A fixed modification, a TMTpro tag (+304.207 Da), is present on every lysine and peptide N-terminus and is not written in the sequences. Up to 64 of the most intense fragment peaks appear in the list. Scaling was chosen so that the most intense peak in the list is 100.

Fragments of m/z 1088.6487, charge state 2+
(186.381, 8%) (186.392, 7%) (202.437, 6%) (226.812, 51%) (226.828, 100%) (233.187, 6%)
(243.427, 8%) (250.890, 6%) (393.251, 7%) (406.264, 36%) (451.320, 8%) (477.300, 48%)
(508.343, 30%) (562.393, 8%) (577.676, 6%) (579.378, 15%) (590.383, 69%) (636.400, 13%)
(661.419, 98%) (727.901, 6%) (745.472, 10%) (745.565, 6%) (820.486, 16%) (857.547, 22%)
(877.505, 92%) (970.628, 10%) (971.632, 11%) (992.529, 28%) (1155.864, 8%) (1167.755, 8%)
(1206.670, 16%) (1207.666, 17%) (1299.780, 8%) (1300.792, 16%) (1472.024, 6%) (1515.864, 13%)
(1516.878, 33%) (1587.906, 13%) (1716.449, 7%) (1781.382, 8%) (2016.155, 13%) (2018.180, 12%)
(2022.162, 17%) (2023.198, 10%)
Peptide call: TAIAPVITIDGPSGAGK [0.99]
Mods: only the fixed ones
Monoisotopic mass: 2175.2760 Da
Precursor mass error: +3.1 ppm
Intensity explained: 60%
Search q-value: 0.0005
Peak assignments:
* 406.26 = b1
* 451.32 = y1
* 477.30 = b2
* 508.34 = y2
* 562.39 = a3
* 579.38 = y3
* 590.38 = b3
* 636.40 = y4
* 661.42 = b4
* 820.49 = y6
* 857.55 = b6
* 877.51 = y7
* 970.63 = b7
* 971.63 = b7 M+1
* 992.53 = y8
* 1206.67 = y10
* 1207.67 = y10 M+1
* 1299.78 = b10
* 1515.86 = y13

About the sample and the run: Digested with trypsin. The instrument was Orbitrap Fusion Lumos.